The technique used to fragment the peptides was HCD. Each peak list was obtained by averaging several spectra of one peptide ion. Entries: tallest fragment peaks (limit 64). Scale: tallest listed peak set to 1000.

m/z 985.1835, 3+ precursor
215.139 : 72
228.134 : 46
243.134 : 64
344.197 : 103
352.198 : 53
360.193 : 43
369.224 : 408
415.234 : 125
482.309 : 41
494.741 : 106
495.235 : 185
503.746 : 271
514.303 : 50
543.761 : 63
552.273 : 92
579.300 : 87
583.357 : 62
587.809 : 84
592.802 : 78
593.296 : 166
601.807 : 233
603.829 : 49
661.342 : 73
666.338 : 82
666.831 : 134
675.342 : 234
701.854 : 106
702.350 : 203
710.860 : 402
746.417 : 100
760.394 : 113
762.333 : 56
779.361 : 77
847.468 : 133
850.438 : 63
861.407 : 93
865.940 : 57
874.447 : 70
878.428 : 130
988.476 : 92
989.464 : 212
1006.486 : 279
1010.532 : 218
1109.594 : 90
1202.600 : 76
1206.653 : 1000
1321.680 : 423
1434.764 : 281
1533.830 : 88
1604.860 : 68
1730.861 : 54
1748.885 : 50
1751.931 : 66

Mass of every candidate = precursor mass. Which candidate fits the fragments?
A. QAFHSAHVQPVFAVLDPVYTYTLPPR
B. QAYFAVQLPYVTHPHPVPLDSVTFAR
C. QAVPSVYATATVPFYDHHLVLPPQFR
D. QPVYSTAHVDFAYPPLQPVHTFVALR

Answer: A
The number of matched b and y ions is 26 for A, 0 for B, 1 for C and 1 for D.

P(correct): 0.99
Identified fragments:
215.139  TL internal
228.134  VQ internal
344.197  PVF internal
352.198  y3-17
360.193  PVY internal
369.224  y3
415.234  y7-18^2
482.309  y4
494.741  b9-18^2
495.235  b9-17^2
503.746  b9^2
514.303  PVFAV internal
543.761  b10-17^2
552.273  b10^2
583.357  y5
592.802  b11-18^2
593.296  b11-17^2
601.807  b11^2
603.829  y10^2
661.342  y11^2
666.338  b12-18^2
666.831  b12-17^2
675.342  b12^2
701.854  b13-18^2
702.350  b13-17^2
710.860  b13^2
746.417  y6
760.394  b14^2
762.333  b7-17
779.361  b7
847.468  y7
850.438  a8
861.407  b8-17
865.940  b16-17^2
874.447  b16^2
878.428  b8
988.476  b9-18
989.464  b9-17
1006.486  b9
1010.532  y8
1109.594  y9
1202.600  b11
1206.653  y10
1321.680  y11
1434.764  y12
1533.830  y13
1604.860  y14
1730.861  b16-17
1751.931  y15